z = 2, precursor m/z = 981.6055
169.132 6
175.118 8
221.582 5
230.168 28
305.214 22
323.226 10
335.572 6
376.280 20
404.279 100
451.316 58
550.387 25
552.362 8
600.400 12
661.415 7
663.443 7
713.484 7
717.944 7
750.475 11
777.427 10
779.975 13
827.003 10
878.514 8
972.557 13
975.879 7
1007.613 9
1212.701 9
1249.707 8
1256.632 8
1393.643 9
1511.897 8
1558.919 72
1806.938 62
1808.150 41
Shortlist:
  [TMTpro]-VPVLLEEQSIVK[TMTpro]	0.99
Precursor mass error: -4.8 ppm; Cleavages seen: 7 of 11; Protein match: CTP synthase 2 (CTPS2, Q9NRF8); Location: 253-264; Taxon: Homo sapiens; Neutral mass: 1961.196 Da; Order taken from the database: P2-V3, L5-E6, E7-Q8, S9-I10
Fragment assignments:
y_1: 451.32
y_2: 550.39
y_6: 1007.61
y_8: 1249.71
y_11: 1558.92
y_11(2+): 779.98
b_1: 404.28
b_3: 600.40
b_4: 713.48
b_8: 1212.70
b_11: 1511.90
a_1: 376.28
whole tag: 305.21

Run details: The study covers Homo sapiens and Bos taurus. The study develops a post-labelling treatment to reverse over-labelling of serine, threonine and tyrosine residues by NHS-ester isobaric (TMT) reagents, aiming to improve identification and quantitation. A BSA/casein digest was treated with methanol, ammonium hydroxide, hydroxylamine or methylamine, and TMTpro-labelled Expi293 human cell peptides were quenched with Tris, hydroxylamine or methylamine, then pooled and phospho-enriched to test compatibility with phosphopeptides. Sample details: strain: Expi293; material: cell line tryptic peptides; treatment: Tris quench. Proteins were digested with trypsin. Fragmentation was carried out by HCD, with Orbitrap Ascend as the instrument.